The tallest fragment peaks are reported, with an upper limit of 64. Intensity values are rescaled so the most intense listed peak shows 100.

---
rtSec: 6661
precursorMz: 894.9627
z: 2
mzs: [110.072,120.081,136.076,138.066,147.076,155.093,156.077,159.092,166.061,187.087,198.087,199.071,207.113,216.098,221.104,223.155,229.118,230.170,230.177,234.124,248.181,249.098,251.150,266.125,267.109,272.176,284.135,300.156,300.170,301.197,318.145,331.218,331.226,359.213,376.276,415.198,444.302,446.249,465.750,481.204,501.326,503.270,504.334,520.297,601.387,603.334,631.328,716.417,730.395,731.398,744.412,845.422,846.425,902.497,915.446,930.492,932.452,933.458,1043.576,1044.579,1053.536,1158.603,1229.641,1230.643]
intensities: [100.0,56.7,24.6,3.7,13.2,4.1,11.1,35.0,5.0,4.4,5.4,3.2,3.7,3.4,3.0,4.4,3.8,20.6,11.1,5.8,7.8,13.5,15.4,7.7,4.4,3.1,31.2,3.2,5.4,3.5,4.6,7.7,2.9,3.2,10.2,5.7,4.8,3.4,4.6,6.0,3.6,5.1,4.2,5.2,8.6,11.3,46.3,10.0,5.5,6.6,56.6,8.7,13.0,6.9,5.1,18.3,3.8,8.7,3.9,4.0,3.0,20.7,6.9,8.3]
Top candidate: (tmt)-ESGQLWLDAYLHQ (confidence 99%)
Modifications: a TMT 6/10/11-plex tag on the N-terminus | Molecular formula: C79[13C]4H122N19[15N]O24 | Precursor mass error: +3.5 ppm | Intensity explained: 66% | Protein match: Acyl-CoA (8-3)-desaturase (FADS1, O60427) | Position in protein: 432-444 | Species: Homo sapiens | Precursor neutral mass: 1787.911 Da | Residues whose order the peaks leave open: Y10-L11
Fragment assignments: 110.072 is H immonium; 136.076 is Y immonium; 147.076 is y1; 159.092 is W immonium; 223.155 is LH-CO internal; 229.118 is LD internal; 230.170 is intact tag; 251.150 is LH internal; 266.125 is y2-H2O; 267.109 is y2-NH3; 272.176 is LW-CO internal; 284.135 is y2; 300.156 is LDA internal; 300.170 is LW internal; 331.218 is a1; 359.213 is b1; 415.198 is WLD internal; 446.249 is b2; 503.270 is b3; 603.334 is a4; 631.328 is b4; 716.417 is a5; 744.412 is b5; 902.497 is a6; 930.492 is b6; 1043.576 is b7; 1044.579 is b7 iso1; 1158.603 is b8; 1229.641 is b9; 1230.643 is b9 iso1

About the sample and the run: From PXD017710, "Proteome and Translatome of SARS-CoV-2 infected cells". Derived from Homo sapiens. Sample conditions: run type: fraction series; material: cells; fraction: 4. The enzyme used for digestion was trypsin. MS/MS on Q Exactive HF, fragmentation by HCD.